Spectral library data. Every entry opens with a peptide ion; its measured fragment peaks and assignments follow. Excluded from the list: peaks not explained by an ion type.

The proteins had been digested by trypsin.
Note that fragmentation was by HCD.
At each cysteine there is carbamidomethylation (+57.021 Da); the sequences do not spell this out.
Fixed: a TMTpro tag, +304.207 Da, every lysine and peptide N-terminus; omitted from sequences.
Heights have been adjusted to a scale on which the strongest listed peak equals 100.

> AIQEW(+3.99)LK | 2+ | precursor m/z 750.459
101.071/5 [imm Q]|242.150/7 [int IQ]
258.109/4 [int QE]|305.215/43 [cleaved tag]
348.257/28 [a1]|376.252/100 [b1]
448.181/5 [int QEW(+3.99)]|451.320/96 [y1]
461.341/15 [a2]|489.336/59 [b2]
564.405/39 [y2]|589.399/6 [a3]
617.395/44 [b3]|718.442/10 [a4]
737.453/18 [y3-NH3]|746.437/37 [b4]
754.479/38 [y3]|865.511/4 [y4-H2O]
883.522/22 [y4]|936.511/55 [b5]
993.570/6 [y5-H2O]|994.551/9 [y5-NH3]
1011.580/27 [y5]|1021.603/7 [a6]
1049.597/27 [b6]|1124.662/18 [y6]
Confidence in the match: fairly confident, 90%